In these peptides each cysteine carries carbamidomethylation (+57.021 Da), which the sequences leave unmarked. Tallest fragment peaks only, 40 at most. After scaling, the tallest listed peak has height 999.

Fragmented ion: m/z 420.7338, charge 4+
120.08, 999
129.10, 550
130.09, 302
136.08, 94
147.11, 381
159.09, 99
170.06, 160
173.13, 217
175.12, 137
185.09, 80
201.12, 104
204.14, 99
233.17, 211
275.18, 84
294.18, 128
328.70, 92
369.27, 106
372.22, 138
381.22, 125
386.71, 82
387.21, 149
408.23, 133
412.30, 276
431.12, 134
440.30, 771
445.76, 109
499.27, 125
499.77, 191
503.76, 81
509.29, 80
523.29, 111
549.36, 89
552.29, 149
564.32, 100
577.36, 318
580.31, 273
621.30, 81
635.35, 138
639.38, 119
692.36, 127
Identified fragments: 147.11 is y1 +K | 294.18 is y2 +F | 408.23 is y3 +N | 635.35 is y5 +NI | 386.71 is y6++ +H | 503.76 is y8++ +SF | 552.29 is y9++ +P | 369.27 is b3 +RVI | 440.30 is b4 +A | 577.36 is b5 +H | 381.22 is b7++ +PS | 523.29 is b9++ +FH | 580.31 is b10++ +N | 387.21 is b10+++ | 129.10 is y1-H2O | 130.09 is y1-NH3 | 120.08 is b2-NH3++ | 372.22 is b7-H2O++ | 445.76 is b8-H2O++ | 412.30 is a4 | 549.36 is a5 | 185.09 is internal-PS
Peptide matches:
1. RVIAHPSFHNINFK (0.99)
PTMs: none | Molecular formula: C78H118N24O18 | Backbone bonds with an ion: 11 of 13 | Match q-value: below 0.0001 | Protein: Transcription elongation factor SPT6 (SUPT6H, Q7KZ85)

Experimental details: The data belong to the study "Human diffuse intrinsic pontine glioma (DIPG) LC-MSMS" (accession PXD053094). Taxon: Homo sapiens. The study examines how H3.3K27M oncohistones drive CREB5/ID1 expression to sustain stem-like states in diffuse intrinsic pontine glioma cells, and how CREB5 cooperates with BRG1. Flag-tag immunoprecipitation coupled with mass spectrometry was used to identify interaction partners of a Flag-tagged bait, compared with an empty-vector control. The digest was prepared with trypsin. Fragmentation: HCD; instrument: Q Exactive HF.